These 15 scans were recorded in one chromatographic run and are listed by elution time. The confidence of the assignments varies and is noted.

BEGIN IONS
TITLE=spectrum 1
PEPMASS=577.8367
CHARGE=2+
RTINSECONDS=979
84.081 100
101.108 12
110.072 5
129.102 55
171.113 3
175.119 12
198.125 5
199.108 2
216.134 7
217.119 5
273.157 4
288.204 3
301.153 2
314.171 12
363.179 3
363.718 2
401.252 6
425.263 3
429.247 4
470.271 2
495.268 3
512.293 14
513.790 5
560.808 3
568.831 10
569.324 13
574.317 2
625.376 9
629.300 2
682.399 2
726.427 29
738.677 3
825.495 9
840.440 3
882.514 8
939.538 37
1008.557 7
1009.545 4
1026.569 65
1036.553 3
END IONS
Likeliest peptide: KSGGVTISHLR (confidence 99%)
PTMs: none
Formula: C49H87N17O15
Calculated mass: 1153.6568 Da
Error: +1.8 ppm
Species: Anaerostipes caccae
Residues whose order the peaks leave open: none
Fragment annotation: 84.081: imm. K-NH3; 101.108: a1; 110.072: imm. H; 175.119: y1; 198.125: b2-H2O; 199.108: b2-NH3; 216.134: b2; 273.157: b3; 288.204: y2; 301.153: int. SGGV; 363.718: y6 2+; 401.252: a5; 425.263: y3; 429.247: b5; 470.271: y9 2+; 495.268: y4-NH3; 512.293: y4; 513.790: y10 2+; 568.831: prec-H2O 2+; 569.324: prec-NH3 2+; 625.376: y5; 726.427: y6; 825.495: y7; 882.514: y8; 939.538: y9; 1008.557: y10-H2O; 1009.545: y10-NH3; 1026.569: y10

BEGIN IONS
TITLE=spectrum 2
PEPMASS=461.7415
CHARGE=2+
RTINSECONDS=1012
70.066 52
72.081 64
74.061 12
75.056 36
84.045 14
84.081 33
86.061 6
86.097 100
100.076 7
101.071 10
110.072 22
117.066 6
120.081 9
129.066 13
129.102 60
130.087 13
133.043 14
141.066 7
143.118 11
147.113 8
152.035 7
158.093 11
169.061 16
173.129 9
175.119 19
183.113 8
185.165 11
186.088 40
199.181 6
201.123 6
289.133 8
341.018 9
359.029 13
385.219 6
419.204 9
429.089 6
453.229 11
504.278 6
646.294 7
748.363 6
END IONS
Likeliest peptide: RFDSLER (confidence 70%)
Fragment annotation: 84.045: imm. E-H2O; 86.097: imm. L/I; 120.081: imm. F; 158.093: y1-NH3; 175.119: y1; 419.204: b3; 453.229: prec-NH3 2+; 504.278: y4; 748.363: b6

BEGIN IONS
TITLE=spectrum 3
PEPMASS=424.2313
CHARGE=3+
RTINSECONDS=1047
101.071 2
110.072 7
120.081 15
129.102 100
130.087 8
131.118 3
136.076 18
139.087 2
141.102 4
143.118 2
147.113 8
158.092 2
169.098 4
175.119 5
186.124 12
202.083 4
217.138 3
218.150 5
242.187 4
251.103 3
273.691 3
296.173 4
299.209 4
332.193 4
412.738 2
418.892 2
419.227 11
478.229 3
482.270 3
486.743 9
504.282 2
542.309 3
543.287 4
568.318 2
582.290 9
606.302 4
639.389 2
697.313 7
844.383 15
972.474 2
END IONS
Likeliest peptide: GKIKFDYSNAK (confidence 99%)
PTMs: none
Formula: C58H91N15O17
Calculated mass: 1269.6717 Da
Error: +0.3 ppm
Species: Anaerostipes caccae
Residues whose order the peaks leave open: G1-K2
Fragment annotation: 120.081: imm. F; 129.102: y1-H2O; 130.087: y1-NH3; 136.076: imm. Y; 141.102: b3-H2O 2+; 147.113: y1; 169.098: b2-NH3; 186.124: b2; 202.083: int. SN; 218.150: y2; 242.187: int. KI; 251.103: int. YS; 299.209: b3; 332.193: y3; 419.227: y4; 478.229: y8-NH3 2+; 486.743: y8 2+; 504.282: int. IKFD; 543.287: y9 2+; 582.290: y5; 697.313: y6; 844.383: y7; 972.474: y8

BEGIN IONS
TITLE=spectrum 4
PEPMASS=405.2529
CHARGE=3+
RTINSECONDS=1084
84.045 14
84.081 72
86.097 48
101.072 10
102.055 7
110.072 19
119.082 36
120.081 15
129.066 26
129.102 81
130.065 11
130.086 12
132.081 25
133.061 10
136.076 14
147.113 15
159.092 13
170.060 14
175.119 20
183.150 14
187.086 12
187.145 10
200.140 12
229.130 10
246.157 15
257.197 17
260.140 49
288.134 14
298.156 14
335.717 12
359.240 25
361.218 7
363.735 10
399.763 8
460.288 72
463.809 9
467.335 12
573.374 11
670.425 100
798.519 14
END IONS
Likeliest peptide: TWKKPITIAR (confidence 99%)
PTMs: none
Formula: C57H96N16O13
Calculated mass: 1212.7343 Da
Error: +2.1 ppm
Species: Anaerostipes caccae
Residues whose order the peaks leave open: T1-W2
Fragment annotation: 84.081: imm. K-NH3; 86.097: imm. L/I; 159.092: imm. W; 175.119: y1; 229.130: y2-NH3; 246.157: y2; 257.197: int. KK; 260.140: a2; 288.134: b2; 335.717: y6 2+; 359.240: y3; 399.763: y7 2+; 460.288: y4; 463.809: y8 2+; 467.335: int. KKPI; 573.374: y5; 670.425: y6; 798.519: y7

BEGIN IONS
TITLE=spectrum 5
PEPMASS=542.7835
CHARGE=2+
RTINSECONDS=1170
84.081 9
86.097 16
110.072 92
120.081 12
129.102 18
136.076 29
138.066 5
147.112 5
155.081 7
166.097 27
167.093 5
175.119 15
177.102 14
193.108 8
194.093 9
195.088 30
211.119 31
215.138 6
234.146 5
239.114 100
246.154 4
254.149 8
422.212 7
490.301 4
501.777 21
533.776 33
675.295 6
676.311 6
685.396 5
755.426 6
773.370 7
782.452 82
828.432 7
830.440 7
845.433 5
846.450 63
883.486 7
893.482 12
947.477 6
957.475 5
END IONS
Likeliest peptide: HTPGVLSM(ox)AR (confidence 90%)
PTMs: oxidation on M8
Formula: C45H77N15O14S
Calculated mass: 1083.5495 Da
Error: +2.7 ppm
Species: Anaerostipes caccae
Residues whose order the peaks leave open: H1-T2, P3-M8
Fragment annotation: 86.097: imm. L/I; 110.072: imm. H; 155.081: int. PG; 175.119: y1; 211.119: a2; 239.114: b2; 246.154: y2; 254.149: int. PGV; 533.776: prec-H2O 2+; 685.396: y7-CH4SO; 782.452: y8-CH4SO; 828.432: y8-H2O; 846.450: y8

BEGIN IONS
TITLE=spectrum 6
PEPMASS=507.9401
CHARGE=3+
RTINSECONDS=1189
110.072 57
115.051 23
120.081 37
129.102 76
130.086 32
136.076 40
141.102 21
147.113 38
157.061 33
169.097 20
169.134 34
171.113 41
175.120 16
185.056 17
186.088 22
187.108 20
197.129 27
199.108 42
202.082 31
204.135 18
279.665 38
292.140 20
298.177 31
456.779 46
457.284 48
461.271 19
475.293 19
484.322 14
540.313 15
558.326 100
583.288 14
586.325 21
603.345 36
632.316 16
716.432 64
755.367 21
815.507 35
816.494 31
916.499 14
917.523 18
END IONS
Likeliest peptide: SNPGHLGSTIPGTVGK (confidence 90%)
PTMs: none
Formula: C65H108N20O22
Calculated mass: 1520.7947 Da
Error: +2.5 ppm
Species: Anaerostipes caccae
Residues whose order the peaks leave open: S1-N2, P3-L6, G7-I10, G12-V14
Fragment annotation: 110.072: imm. H; 129.102: y1-H2O; 130.086: y1-NH3; 147.113: y1; 185.056: b2-NH3; 187.108: y2-NH3; 202.082: b2; 204.135: y2; 279.665: y6 2+; 292.140: int. PGH; 461.271: y5; 540.313: y6-H2O; 558.326: y6; 916.499: y10

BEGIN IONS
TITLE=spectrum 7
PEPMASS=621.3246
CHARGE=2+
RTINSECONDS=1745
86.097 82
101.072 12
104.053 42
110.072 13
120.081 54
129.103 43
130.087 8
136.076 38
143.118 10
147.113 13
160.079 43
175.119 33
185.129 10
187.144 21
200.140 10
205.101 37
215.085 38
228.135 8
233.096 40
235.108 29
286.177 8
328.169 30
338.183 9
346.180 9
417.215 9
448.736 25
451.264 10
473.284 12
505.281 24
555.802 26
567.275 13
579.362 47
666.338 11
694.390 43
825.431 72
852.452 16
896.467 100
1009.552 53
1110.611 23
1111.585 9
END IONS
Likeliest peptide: MTLAMDKIYR (confidence 99%)
PTMs: none
Formula: C54H92N14O15S2
Calculated mass: 1240.6308 Da
Error: +3.1 ppm
Species: Anaerostipes caccae
Residues whose order the peaks leave open: none
Fragment annotation: 86.097: imm. L/I; 104.053: imm. M; 136.076: imm. Y; 175.119: y1; 185.129: int. LA; 205.101: a2; 215.085: b2-H2O; 233.096: b2; 286.177: int. TLA; 328.169: b3-H2O; 338.183: y2; 346.180: b3; 417.215: b4; 448.736: y7 2+; 451.264: y3; 505.281: y8 2+; 555.802: y9 2+; 579.362: y4; 694.390: y5; 825.431: y6; 896.467: y7; 1009.552: y8

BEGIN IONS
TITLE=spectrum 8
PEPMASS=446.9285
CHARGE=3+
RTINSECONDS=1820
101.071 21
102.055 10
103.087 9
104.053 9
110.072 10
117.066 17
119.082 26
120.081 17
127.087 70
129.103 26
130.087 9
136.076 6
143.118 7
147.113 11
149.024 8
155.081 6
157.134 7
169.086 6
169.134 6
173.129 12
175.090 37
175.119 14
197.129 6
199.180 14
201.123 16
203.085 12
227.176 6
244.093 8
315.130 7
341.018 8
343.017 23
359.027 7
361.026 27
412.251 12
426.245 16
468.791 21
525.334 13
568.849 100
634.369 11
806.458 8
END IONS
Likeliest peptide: AMSLLLQRPPGR (confidence 99%)
PTMs: none
Formula: C58H103N19O15S
Calculated mass: 1337.7602 Da
Error: +2.6 ppm
Species: Anaerostipes caccae
Residues whose order the peaks leave open: L6-R8, P9-G11
Fragment annotation: 101.071: imm. Q; 104.053: imm. M; 175.090: a2; 175.119: y1; 203.085: b2; 412.251: y7 2+; 426.245: y4; 468.791: y8 2+; 525.334: y9 2+; 568.849: y10 2+; 634.369: y11 2+; 806.458: y7-NH3

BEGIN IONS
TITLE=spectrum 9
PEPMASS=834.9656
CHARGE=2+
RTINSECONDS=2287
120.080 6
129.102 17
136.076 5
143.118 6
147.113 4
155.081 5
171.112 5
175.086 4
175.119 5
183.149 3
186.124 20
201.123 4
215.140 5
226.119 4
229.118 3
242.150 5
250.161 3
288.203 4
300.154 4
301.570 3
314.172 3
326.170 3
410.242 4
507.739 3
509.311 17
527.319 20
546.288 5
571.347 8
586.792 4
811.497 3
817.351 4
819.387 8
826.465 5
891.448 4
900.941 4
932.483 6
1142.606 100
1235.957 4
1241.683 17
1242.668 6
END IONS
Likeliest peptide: EIGKVPLLSADEEIR (confidence 99%)
PTMs: none
Formula: C73H125N19O25
Calculated mass: 1667.9094 Da
Error: +4.3 ppm
Species: Anaerostipes caccae
Residues whose order the peaks leave open: E1-G3, P6-L8, S9-D11
Fragment annotation: 143.118: int. IG-CO; 171.112: int. IG; 175.119: y1; 186.124: int. GK; 201.123: int. LS; 215.140: a2; 288.203: y2; 300.154: b3; 410.242: b4-H2O; 509.311: b5-H2O; 527.319: b5; 546.288: y4; 819.387: y7; 1142.606: y10; 1241.683: y11

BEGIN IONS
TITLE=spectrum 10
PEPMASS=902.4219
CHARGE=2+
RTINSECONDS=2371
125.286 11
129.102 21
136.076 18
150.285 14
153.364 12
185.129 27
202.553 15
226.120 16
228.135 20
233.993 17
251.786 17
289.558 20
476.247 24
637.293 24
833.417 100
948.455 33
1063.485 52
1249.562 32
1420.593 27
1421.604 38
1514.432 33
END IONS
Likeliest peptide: LAAQGNWDDPVFDEAR (confidence 90%)
PTMs: none
Formula: C79H114N22O27
Calculated mass: 1802.8224 Da
Error: +3.8 ppm
Species: Anaerostipes caccae
Residues whose order the peaks leave open: L1-A2, A3-Q4, G5-N6, P10-V11, F12-R16
Fragment annotation: 185.129: b2; 637.293: y5; 833.417: y7; 948.455: y8; 1063.485: y9; 1249.562: y10; 1420.593: y12; 1421.604: y12 isotope

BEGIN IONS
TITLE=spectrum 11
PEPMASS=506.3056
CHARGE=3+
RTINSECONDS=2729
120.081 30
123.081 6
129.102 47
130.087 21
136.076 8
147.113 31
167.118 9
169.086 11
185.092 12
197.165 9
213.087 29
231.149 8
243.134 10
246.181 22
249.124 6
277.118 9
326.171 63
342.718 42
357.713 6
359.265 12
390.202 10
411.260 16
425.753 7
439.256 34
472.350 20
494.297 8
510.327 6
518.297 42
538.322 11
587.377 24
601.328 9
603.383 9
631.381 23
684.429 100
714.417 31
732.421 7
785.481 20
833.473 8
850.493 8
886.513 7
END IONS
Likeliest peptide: KIEFLTTPDLIVK (confidence 99%)
PTMs: none
Formula: C72H121N15O20
Calculated mass: 1515.8912 Da
Error: +2.5 ppm
Species: Anaerostipes caccae
Residues whose order the peaks leave open: K1-F4
Fragment annotation: 120.081: imm. F; 129.102: y1-H2O; 130.087: y1-NH3; 147.113: y1; 185.092: int. PD-CO; 213.087: int. PD; 243.134: int. IE; 246.181: y2; 249.124: int. EF-CO; 277.118: int. EF; 326.171: int. PDL; 342.718: y6 2+; 357.713: b6-H2O 2+; 359.265: y3; 390.202: int. IEF; 439.256: int. PDLI; 472.350: y4; 518.297: b4; 538.322: int. PDLIV; 587.377: y5; 603.383: a5; 631.381: b5; 684.429: y6; 714.417: b6-H2O; 785.481: y7; 833.473: b7

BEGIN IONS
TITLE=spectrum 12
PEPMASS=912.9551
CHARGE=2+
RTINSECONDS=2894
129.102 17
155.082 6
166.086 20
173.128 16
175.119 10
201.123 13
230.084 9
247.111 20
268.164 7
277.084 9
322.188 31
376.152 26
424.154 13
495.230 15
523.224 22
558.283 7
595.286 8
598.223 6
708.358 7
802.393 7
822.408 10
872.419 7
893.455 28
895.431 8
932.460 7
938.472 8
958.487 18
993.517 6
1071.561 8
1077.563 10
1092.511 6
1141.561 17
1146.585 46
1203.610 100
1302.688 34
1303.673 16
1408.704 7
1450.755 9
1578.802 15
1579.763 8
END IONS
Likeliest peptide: VM(ox)EFVGPGVANLSADFR (confidence 99%)
PTMs: oxidation on M2
Formula: C81H125N21O25S
Calculated mass: 1823.8876 Da
Error: +4.4 ppm
Species: Anaerostipes caccae
Residues whose order the peaks leave open: V1-M2, P7-V9, S13-D15
Fragment annotation: 155.082: int. GP; 173.128: int. LS-CO; 175.119: y1; 201.123: int. LS; 247.111: b2; 277.084: int. M(ox)E; 322.188: y2; 376.152: b3; 424.154: int. M(ox)EF; 495.230: a4; 523.224: b4; 595.286: y5; 708.358: y6; 822.408: y7; 893.455: y8; 932.460: b9; 1146.585: y11; 1203.610: y12; 1302.688: y13; 1578.802: y15

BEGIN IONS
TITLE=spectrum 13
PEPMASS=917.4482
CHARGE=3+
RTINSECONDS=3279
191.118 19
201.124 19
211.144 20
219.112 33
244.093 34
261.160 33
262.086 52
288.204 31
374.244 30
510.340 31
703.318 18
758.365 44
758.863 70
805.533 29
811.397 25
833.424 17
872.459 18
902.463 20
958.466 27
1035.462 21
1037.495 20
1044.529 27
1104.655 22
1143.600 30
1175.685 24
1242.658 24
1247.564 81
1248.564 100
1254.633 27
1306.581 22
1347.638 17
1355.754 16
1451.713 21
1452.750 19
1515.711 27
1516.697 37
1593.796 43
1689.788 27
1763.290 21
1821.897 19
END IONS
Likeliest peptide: DQSGLDELADIC(cam)EEAGNQPVVLLHK (confidence 90%)
PTMs: carbamidomethylation on C12
Formula: C116H188N32O43S
Calculated mass: 2749.3229 Da
Error: -0.0 ppm
Species: Anaerostipes caccae
Residues whose order the peaks leave open: D1-Q2, S3-A9, D10-I11, C12-E14, G16-Q18, P19-V21, L22-K25
Fragment annotation: 244.093: b2; 510.340: y4; 805.533: y7; 902.463: y16-H2O 2+; 1104.655: y10; 1175.685: y11; 1593.796: y14; 1821.897: y16

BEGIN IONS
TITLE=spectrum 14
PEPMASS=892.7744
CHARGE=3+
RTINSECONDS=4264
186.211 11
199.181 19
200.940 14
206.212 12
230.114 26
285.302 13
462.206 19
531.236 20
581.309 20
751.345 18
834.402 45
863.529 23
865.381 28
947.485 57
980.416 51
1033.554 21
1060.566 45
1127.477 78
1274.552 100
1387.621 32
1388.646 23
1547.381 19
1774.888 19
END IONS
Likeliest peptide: KVDAGAEYLITQIFFDNSYYYR (confidence 90%)
PTMs: none
Formula: C126H178N28O37
Calculated mass: 2675.2908 Da
Error: +4.0 ppm
Species: Anaerostipes caccae
Residues whose order the peaks leave open: K1-Y8, S18-R22
Fragment annotation: 230.114: int. TQ; 581.309: b11 2+; 751.345: y5; 834.402: b8; 865.381: y6; 947.485: b9; 980.416: y7; 1060.566: b10; 1127.477: y8; 1274.552: y9; 1387.621: y10

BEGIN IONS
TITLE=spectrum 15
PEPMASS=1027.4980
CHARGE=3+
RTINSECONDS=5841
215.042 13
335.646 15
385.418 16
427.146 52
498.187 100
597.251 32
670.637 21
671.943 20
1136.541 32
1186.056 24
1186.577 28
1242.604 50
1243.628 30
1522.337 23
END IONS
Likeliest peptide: (pyro)-QAEDAVLVDSSGM(ox)TIEEVADTVIREFEK (confidence 60%)
Fragment annotation: 427.146: b4; 498.187: b5; 597.251: b6; 1136.541: y20 2+; 1186.056: y21 2+; 1242.604: y22 2+

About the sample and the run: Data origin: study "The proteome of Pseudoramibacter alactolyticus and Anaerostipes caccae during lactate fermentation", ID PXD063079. The study's record names Anaerostipes caccae and Pseudoramibacter alactolyticus. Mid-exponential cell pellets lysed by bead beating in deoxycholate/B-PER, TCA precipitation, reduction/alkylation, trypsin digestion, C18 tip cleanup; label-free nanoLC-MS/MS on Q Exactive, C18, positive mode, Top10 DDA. Conditions of this sample: material: cells; time: mid-exponential phase. The digesting enzyme was trypsin. Acquisition details: instrument Q Exactive, fragmentation HCD.